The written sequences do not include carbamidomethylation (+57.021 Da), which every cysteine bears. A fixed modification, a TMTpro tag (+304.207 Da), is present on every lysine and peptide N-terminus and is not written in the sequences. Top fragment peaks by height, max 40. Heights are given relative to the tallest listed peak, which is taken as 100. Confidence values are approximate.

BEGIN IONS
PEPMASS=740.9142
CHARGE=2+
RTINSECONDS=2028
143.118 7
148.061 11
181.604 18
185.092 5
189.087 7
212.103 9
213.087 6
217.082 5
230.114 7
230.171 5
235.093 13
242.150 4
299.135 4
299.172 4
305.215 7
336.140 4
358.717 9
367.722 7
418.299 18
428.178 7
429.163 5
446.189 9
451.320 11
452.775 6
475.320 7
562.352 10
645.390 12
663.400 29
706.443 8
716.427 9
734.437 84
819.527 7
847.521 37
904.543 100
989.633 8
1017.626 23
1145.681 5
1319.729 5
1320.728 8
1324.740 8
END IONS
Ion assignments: 904.543 [b7], 734.437 [b5], 847.521 [b6], 663.400 [b4], 1017.626 [b8], 418.299 [b1], 235.093 [y2], 645.390 [b4-H2O], 148.061 [y1], 562.352 [b3], 716.427 [b5-H2O], 212.103 [int QT-H2O], 446.189 [y4-H2O], 989.633 [a8], 706.443 [a5], 819.527 [a6], 230.114 [int QT], 305.215 [intact tag], 189.087 [int ST], 475.320 [b2], 1145.681 [b9], 217.082 [y2-H2O], 299.172 [int GIQ], 242.150 [int IQ], 336.140 [y3]
Putative peptide: LGSTAIGIQTSE
Confidence in the match: firm, 99%
Other candidates: none found
Modifications: only the fixed ones
Calculated mass: 1479.8105 Da
Mass error: +2.2 ppm
Bonds covered: 11 of 11
Protein's organism: Mus musculus
Specificity: one end was not made by the enzyme
Residues whose order the peaks leave open: none

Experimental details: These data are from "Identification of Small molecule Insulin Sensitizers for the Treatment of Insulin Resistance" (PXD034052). The sample was sourced from Mus musculus. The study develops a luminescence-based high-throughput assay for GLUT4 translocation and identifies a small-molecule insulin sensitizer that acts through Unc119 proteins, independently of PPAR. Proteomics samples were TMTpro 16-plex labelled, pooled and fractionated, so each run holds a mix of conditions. Experimental condition: multiplex: pooled TMTpro-16plex channels of mixed experimental conditions. Digested with trypsin. Fragment spectra were generated by HCD and measured on Orbitrap Eclipse.